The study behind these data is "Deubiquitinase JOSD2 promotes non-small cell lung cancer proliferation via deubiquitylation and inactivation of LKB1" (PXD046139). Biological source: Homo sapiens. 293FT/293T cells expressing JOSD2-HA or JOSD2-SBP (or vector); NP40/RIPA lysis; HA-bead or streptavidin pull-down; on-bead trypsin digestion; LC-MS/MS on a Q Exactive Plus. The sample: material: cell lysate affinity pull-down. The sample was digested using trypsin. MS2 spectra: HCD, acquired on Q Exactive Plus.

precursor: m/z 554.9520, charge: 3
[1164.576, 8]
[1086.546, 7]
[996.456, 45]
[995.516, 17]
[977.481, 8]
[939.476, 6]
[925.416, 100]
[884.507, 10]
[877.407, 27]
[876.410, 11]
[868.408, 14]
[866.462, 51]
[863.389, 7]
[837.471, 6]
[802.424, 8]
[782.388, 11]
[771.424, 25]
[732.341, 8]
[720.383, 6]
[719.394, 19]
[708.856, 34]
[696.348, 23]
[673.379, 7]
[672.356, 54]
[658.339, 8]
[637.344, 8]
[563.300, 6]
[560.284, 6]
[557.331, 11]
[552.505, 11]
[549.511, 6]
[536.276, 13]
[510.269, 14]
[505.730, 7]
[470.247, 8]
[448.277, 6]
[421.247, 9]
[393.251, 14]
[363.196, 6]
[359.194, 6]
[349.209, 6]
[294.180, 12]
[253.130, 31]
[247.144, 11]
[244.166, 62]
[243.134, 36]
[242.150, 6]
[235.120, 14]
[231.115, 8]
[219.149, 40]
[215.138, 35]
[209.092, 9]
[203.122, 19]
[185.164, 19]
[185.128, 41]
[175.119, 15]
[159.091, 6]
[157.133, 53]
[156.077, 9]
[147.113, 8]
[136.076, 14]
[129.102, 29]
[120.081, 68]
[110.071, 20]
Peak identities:
mz,ion
156.077,y1+
253.130,y2+
560.284,y5+
673.379,y6+
802.424,y7+
939.476,y8+
470.247,y8++
1086.546,y9+
658.339,y12++
708.856,y13++
782.388,y14++
247.144,b2+
637.344,b12++
235.120,y2-H2O+
219.149,a2+
110.071,imm. H
120.081,imm. F
Assignment: VFTSAAFHELGLHPH
Estimated confidence: 0.99
PTMs: none
Elemental formula: C78H111N21O20
Calculated mass: 1661.8314 Da
Error: +1.6 ppm
Share of listed intensity explained: 24%
Cleavages seen: 11 of 14
Protein match: ATP-dependent DNA helicase DDX31 (DDX31, Q9H8H2)
Position in protein: 226-240
Taxon: Homo sapiens
Observed mass: 1661.834 Da
Cleavage: one end was not made by the enzyme